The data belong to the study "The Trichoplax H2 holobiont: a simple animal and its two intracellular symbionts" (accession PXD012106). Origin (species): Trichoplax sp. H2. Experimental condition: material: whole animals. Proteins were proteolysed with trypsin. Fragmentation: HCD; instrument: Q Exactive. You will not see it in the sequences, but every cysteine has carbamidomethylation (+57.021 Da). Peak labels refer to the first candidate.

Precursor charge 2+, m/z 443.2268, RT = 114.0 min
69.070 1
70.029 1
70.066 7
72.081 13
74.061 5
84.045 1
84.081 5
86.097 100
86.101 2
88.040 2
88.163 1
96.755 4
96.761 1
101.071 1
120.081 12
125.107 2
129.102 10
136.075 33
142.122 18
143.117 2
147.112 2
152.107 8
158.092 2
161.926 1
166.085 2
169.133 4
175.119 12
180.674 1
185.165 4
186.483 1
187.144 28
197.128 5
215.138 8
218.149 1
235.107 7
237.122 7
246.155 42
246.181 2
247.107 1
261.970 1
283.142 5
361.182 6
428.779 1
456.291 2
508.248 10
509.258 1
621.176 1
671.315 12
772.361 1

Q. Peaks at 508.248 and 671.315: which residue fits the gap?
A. Measured gap 163.067 versus residue mass 163.063: a match to tyrosine (Y).

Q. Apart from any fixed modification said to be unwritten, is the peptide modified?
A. No modifications to list.

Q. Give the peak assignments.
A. 175.12 [y1], 246.16 [y2], 361.18 [y3], 508.25 [y4], 671.32 [y5], 772.36 [y6], 215.14 [b2], 158.09 [y1-NH3], 197.13 [b2-H2O], 187.14 [a2], 74.06 [imm T], 86.10 [imm L/I], 88.04 [imm D], 120.08 [imm F], 136.08 [imm Y]

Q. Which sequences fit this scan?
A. LTYFDAR
Match probability: 0.99

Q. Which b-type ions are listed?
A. b2.

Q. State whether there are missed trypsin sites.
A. No.

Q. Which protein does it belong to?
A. Uncharacterized protein (TRIADDRAFT_34448, B3SEC6, Trichoplax adhaerens), residues 6 to 12 (not unique: other genes encoding it, 1).

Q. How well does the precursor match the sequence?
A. With a calculated m/z of 443.2269, the error comes to -0.2 ppm.